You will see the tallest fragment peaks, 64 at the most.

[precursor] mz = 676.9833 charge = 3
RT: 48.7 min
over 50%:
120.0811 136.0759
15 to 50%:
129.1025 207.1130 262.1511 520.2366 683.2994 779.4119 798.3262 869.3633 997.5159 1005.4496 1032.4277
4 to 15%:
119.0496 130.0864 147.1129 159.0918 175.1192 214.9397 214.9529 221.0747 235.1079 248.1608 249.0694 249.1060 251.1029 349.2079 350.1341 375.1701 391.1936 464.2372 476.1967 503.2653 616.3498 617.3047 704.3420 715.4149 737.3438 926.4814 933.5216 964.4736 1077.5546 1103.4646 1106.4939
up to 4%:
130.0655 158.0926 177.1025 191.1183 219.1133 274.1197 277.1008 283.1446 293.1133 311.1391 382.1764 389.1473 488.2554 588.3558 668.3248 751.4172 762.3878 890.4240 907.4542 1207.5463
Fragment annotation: {"175.1192": "y1", "262.1511": "y2", "391.1936": "y3", "520.2366": "y4", "683.2994": "y5", "798.3262": "y6", "869.3633": "y7", "1032.4277": "y8", "1103.4646": "y9", "503.2653": "b4", "616.3498": "b5", "779.4119": "b6", "926.4814": "b7", "997.5159": "b8", "158.0926": "y1-17", "715.4149": "b6-64", "762.3878": "b6-17", "933.5216": "b8-64", "588.3558": "a5", "751.4172": "a6", "191.1183": "internal-FA-28", "207.1130": "internal-AY-28", "219.1133": "internal-FA", "235.1079": "internal-AY", "283.1446": "internal-YF-28", "293.1133": "internal-YE", "311.1391": "internal-YF", "350.1341": "internal-YAD", "375.1701": "internal-NM[Oxidation]L", "382.1764": "internal-YFA", "488.2554": "internal-NM[Oxidation]LL", "120.0811": "Imm-F", "136.0759": "Imm-Y"}
Proposed peptides: {"KNM[Oxidation]LLYFAYADYEESR": "99%"}
PTMs: oxidation on M3 | Monoisotopic mass: 2027.9299 Da | Precursor error: -0.9 ppm | Explained intensity: 73% | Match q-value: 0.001 | Species: Homo sapiens | Neutral mass: 2027.928 Da | Residues whose order the peaks leave open: K1-L4

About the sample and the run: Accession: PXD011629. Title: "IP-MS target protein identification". The sample: material: SDS-PAGE gel band of immunoprecipitate; treatment: immunoprecipitation with monoclonal antibody; extract: antibody pull-down, in-gel digest. Digested with trypsin. MS/MS fragmentation: HCD.